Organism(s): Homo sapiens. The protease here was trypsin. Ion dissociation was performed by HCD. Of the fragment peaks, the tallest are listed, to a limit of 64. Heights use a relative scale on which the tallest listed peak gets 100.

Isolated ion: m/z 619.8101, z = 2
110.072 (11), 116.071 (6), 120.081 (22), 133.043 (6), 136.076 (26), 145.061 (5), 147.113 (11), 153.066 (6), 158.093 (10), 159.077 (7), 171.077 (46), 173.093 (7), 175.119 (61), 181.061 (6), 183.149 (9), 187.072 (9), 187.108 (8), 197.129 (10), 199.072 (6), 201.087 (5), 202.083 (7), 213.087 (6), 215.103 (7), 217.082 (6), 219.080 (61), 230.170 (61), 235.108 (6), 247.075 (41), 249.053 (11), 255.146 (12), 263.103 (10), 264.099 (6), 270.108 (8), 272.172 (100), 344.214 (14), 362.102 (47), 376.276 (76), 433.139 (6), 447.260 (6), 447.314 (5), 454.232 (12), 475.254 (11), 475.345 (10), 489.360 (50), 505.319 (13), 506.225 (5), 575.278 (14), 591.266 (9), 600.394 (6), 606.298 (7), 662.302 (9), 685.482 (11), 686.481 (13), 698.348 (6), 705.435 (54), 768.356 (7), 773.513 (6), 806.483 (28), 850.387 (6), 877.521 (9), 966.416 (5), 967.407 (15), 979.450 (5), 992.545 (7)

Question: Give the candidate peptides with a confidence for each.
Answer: DMDATSELK[TMT6plex]
Confidence: confident
Not ruled out: nothing close

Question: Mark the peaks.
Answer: 376.276 y1, 219.080 a2, 230.170 intact tag, 705.435 y4, 489.360 y2, 362.102 b3, 247.075 b2, 806.483 y5, 344.214 y4-H2O 2+, 877.521 y6, 992.545 y7, 433.139 b4, 600.394 y3-H2O